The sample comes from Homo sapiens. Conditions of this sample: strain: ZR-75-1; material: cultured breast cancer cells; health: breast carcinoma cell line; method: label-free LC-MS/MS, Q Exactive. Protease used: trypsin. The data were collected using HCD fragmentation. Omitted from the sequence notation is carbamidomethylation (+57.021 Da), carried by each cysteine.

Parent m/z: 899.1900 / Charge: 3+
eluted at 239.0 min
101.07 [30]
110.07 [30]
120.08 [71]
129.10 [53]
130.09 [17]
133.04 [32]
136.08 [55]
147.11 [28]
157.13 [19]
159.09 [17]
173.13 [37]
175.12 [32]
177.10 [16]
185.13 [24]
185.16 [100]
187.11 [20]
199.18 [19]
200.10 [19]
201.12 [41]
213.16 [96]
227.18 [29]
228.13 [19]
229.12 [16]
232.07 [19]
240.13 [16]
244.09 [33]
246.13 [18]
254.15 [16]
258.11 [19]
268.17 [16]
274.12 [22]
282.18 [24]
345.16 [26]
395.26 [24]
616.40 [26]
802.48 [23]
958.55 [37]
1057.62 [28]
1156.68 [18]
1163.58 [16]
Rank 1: VLLSVACILAQEQLVVGVADKDLLK picked at isotope +1 (highly likely)
Calculated mass: 2693.5401 Da | Intensity explained: 44% | Backbone bonds with an ion: 6 of 24 | Species: Homo sapiens | Neutral mass: 2694.548 Da (M+1 peak) | Order not shown by the fragments: V1-L2, L3-L14, G17-D20, K21-L24
Peak labels: {"147.11": "y1", "616.40": "y5", "958.55": "y9", "1057.62": "y10", "1156.68": "y11", "213.16": "b2", "129.10": "y1-H2O", "130.09": "y1-NH3", "395.26": "b4-H2O", "185.16": "a2", "228.13": "internal-GVA", "345.16": "internal-ACI", "101.07": "imm(Q)", "133.04": "imm(C(cam))"}